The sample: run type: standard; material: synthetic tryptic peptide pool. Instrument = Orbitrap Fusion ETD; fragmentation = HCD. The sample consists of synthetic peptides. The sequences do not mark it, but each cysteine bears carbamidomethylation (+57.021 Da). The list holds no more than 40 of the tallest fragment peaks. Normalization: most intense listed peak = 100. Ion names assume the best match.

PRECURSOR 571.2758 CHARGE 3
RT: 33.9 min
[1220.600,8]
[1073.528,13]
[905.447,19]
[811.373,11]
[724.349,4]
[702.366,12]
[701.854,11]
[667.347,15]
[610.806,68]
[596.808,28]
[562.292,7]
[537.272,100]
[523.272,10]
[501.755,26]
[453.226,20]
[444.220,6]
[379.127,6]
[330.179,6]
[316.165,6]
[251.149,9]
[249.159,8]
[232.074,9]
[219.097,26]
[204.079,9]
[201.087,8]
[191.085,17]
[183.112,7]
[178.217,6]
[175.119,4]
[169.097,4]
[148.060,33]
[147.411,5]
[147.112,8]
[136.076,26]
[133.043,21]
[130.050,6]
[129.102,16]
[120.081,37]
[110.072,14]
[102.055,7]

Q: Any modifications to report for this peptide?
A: Modifications to report: none.

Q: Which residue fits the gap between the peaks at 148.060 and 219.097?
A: The interval measures 71.037 and matches alanine (A), residue mass 71.037.

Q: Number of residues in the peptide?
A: The peptide has 15 residues.

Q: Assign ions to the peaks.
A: 148.060 -> y1+, 219.097 -> y2+, 379.127 -> y3+, 251.149 -> b2+, 905.447 -> b8+, 453.226 -> b8++, 501.755 -> b9++, 1073.528 -> b10+, 537.272 -> b10++, 1220.600 -> b11+, 610.806 -> b11++, 667.347 -> b12++, 130.050 -> y1-H2O+, 201.087 -> y2-H2O+, 444.220 -> b8-H2O++, 169.097 -> int PA, 204.079 -> int CA-CO, 232.074 -> int CA, 316.165 -> int PAF, 102.055 -> immonium E, 110.072 -> immonium H, 120.081 -> immonium F, 133.043 -> immonium C(cam)

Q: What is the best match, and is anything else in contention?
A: HLLTHSSEPAFLCAE (0.99)

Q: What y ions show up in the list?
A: y1, y2 and y3.

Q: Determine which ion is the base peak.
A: The annotation at m/z 537.272 is b10++, which stands for the first 10 residues (HLLTHSSEPA), charge 2+.